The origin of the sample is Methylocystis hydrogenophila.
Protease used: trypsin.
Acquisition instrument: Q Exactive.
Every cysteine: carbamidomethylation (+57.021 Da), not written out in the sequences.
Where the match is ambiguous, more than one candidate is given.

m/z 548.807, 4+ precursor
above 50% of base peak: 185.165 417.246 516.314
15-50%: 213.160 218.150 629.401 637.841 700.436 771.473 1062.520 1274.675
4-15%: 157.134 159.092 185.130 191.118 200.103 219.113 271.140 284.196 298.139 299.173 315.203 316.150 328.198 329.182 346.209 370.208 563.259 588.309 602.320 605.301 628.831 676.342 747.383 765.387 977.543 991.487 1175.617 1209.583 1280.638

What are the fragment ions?
218.150 (y2 +AK), 346.209 (y3 +Q), 417.246 (y4 +A), 516.314 (y5 +V), 629.401 (y6 +I), 315.203 (y6²⁺), 700.436 (y7 +A), 771.473 (y8 +A), 213.160 (b2 +VL), 977.543 (b9), 602.320 (b11²⁺ +PE), 1274.675 (b12 +A), 637.841 (b12²⁺), 328.198 (y3-H2O), 329.182 (y3-NH3), 628.831 (b12-H2O²⁺), 185.165 (a2), 157.134 (internal-LA-CO), 185.130 (internal-LA), 191.118 (internal-AF-CO), 200.103 (internal-AQ), 219.113 (internal-AF), 271.140 (internal-AQA), 284.196 (internal-AIV), 298.139 (internal-PEA), 299.173 (internal-VAQ), 316.150 (internal-LSD), 370.208 (internal-VAQA)

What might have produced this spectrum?
VLSDLAIHQPEAFAAIVAQAK - 99%

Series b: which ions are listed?
b2, b9, b11 and b12.

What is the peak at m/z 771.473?
The ion y8 gives the peak at m/z 771.473; it corresponds to the last 8 residues (AAIVAQAK), charge 1+.

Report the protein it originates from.
Large ribosomal subunit protein bL20 (rplT, A0A3G8M5S3, Methylocystis rosea), residues 94 to 114.